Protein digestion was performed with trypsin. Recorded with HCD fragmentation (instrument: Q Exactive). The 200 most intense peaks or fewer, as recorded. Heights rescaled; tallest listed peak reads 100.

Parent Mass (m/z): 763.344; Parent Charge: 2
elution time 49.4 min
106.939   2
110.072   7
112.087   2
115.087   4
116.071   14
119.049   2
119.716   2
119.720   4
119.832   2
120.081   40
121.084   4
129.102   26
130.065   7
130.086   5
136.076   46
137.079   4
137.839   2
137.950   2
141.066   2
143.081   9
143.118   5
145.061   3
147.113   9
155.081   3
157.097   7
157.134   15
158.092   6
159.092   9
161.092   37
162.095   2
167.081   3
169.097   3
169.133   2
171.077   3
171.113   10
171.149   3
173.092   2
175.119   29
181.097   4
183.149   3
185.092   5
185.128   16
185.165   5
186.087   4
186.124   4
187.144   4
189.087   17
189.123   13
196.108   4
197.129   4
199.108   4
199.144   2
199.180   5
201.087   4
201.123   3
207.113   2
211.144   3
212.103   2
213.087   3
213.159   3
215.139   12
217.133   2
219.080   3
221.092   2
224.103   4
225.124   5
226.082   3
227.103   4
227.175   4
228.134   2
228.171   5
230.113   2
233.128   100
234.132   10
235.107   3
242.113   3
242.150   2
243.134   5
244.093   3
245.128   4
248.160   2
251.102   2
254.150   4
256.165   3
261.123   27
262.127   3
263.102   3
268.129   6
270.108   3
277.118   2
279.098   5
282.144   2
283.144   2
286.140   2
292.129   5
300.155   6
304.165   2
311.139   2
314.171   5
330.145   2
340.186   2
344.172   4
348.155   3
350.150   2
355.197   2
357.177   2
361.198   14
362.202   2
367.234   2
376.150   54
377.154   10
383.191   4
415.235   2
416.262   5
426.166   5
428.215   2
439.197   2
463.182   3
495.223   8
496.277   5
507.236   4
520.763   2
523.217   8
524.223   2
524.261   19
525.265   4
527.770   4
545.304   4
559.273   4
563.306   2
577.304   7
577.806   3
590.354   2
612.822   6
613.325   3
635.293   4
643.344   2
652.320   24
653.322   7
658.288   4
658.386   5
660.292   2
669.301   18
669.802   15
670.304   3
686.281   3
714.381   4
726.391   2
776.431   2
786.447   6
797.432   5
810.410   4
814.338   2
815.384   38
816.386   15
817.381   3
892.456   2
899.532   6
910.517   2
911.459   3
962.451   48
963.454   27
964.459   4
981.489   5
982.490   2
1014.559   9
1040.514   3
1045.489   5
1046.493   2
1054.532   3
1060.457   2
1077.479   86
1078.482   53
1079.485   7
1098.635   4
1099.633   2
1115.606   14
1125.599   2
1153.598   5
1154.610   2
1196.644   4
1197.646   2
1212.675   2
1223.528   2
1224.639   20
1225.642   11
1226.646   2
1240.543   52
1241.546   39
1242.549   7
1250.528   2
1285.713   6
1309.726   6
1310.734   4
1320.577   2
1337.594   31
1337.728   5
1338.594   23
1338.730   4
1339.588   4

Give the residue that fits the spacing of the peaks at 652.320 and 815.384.
The observed gap, 163.064, agrees with the residue mass of tyrosine (Y), 163.063.

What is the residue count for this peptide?
Length: 11 residues.

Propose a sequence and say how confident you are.
TSPYDFYQYWR, probability 0.99

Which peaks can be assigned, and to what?
y_1 = 175.119 | y_2 = 361.198 | y_3 = 524.261 | y_4 = 652.320 | y_5 = 815.384 | y_6 = 962.451 | y_7 = 1077.479 | y_8 = 1240.543 | y_9 = 1337.594 | y_9²⁺ = 669.301 | b_2 = 189.087 | b_3 = 286.140 | y_1-NH3 = 158.092 | y_2-NH3 = 344.172 | y_3-NH3 = 507.236 | y_4-NH3 = 635.293 | y_7-NH3 = 1060.457 | y_9-NH3 = 1320.577 | y_9-H2O²⁺ = 660.292 | b_2-H2O = 171.077 | b_3-H2O = 268.129 | a_2 = 161.092 | int SP-CO = 157.097 | int SP-H2O = 167.081 | int SP = 185.092 | int PY-CO = 233.128 | int DF-CO = 235.107 | int YD-CO = 251.102 | int PY = 261.123 | int DF = 263.102 | int YD = 279.098 | int FY-CO = 283.144 | int YQ = 292.129 | int FY = 311.139 | int SPY-H2O = 330.145 | int SPY = 348.155 | int YW = 350.150 | int PYD = 376.150 | int YDF = 426.166 | int FYQ = 439.197 | int SPYD = 463.182 | int PYDF = 523.217 | int PYDFY = 686.281 | int PYDFYQ = 814.338 | immonium R-NH3 = 112.087 | immonium F = 120.081 | immonium Y = 136.076 | immonium W = 159.092 | immonium F M+1 = 121.084 | immonium Y M+1 = 137.079 | a_2 M+1 = 162.095 | int PY-CO M+1 = 234.132 | int PY M+1 = 262.127 | y_2 M+1 = 362.202 | int PYD M+1 = 377.154 | int PYDF M+1 = 524.223 | y_3 M+1 = 525.265 | y_4 M+1 = 653.322 | y_9²⁺ M+1 = 669.802 | y_9²⁺ M+2 = 670.304 | y_5 M+1 = 816.386 | y_6 M+1 = 963.454 | y_6 M+2 = 964.459 | y_7 M+1 = 1078.482 | y_7 M+2 = 1079.485 | y_8 M+1 = 1241.546 | y_8 M+2 = 1242.549 | y_9 M+1 = 1338.594 | y_9 M+2 = 1339.588

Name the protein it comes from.
Tyrosine--tRNA ligase (tyrS, L7VLL2, Thermoclostridium stercorarium), residues 245 to 255.

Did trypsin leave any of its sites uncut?
No, none.